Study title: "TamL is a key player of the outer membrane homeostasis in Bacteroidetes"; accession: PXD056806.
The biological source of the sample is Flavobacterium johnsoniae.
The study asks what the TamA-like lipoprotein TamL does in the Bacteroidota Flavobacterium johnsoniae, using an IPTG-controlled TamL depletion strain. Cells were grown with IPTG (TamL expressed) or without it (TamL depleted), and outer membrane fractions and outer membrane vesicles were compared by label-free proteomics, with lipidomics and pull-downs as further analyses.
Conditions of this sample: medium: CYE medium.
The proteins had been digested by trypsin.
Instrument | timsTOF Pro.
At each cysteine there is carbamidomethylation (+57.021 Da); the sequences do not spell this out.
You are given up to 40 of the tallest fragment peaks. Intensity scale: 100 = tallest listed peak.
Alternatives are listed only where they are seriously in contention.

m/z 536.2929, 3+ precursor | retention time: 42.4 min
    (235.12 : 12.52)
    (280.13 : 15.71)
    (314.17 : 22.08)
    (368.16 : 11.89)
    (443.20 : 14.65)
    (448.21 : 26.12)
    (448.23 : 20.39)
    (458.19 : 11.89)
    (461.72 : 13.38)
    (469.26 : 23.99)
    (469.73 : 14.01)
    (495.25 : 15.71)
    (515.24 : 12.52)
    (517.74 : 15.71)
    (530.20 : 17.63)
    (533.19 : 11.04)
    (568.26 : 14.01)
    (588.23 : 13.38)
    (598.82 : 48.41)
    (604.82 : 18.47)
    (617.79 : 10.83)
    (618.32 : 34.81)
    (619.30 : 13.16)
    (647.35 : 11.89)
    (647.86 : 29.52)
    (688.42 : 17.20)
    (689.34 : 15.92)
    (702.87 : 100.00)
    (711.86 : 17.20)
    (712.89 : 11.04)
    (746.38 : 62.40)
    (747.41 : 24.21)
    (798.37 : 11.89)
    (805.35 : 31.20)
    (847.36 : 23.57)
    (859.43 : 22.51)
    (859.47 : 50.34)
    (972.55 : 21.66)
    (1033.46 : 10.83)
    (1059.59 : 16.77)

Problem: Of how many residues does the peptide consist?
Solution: Residue count: 14.

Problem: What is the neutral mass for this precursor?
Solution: By the relation M = (m/z − 1.00728) × 3, M is 1605.857 Da.

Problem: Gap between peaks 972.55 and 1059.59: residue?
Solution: The residue matching the gap of 87.04 is serine (S), residue mass 87.03.

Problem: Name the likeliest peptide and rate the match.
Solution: AIEPHSFHESVLIK [firm]

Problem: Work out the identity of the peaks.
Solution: b3 (314.17), b10^2+ (568.26), y10^2+ (598.82), b11^2+ (617.79), y11^2+ (647.35), y6 (688.42), y12-H2O^2+ (702.87), y12^2+ (711.86), y8 (972.55), y9 (1059.59)

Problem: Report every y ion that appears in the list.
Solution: y6, y8, y9, y10, y11 and y12.